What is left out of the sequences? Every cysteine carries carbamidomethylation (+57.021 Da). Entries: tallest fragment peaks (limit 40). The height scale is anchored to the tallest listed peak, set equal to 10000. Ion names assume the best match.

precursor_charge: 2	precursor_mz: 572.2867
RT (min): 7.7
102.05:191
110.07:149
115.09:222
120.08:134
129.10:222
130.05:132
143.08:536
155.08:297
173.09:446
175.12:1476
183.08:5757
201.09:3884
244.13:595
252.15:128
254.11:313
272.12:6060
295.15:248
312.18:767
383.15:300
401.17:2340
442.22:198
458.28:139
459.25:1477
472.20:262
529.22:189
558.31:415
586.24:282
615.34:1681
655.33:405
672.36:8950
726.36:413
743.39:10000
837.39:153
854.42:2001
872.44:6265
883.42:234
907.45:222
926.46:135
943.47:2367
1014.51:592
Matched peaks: 175.12 [y1], 312.18 [y2], 201.09 [b2], 272.12 [b3], 295.15 [y2-NH3], 926.46 [y7-NH3], 183.08 [b2-H2O], 254.11 [b3-H2O], 102.05 [a1], 173.09 [a2], 244.13 [a3], 115.09 [int AA-CO], 143.08 [int AA], 110.07 [Imm-H], 120.08 [Imm-F]
Plausible peptides:
1. EAAWFQVHR (0.95)
Modified residues: none
Monoisotopic mass: 1142.5621 Da
Error: -2.9 ppm
Bond coverage: 4 of 8
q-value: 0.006
Stretches of unproven order: E1-A2, W4-V7

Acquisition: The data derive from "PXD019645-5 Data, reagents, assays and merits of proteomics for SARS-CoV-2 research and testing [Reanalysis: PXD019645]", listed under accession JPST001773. Proteolytic enzyme: trypsin. MS instrument: Orbitrap Fusion Lumos.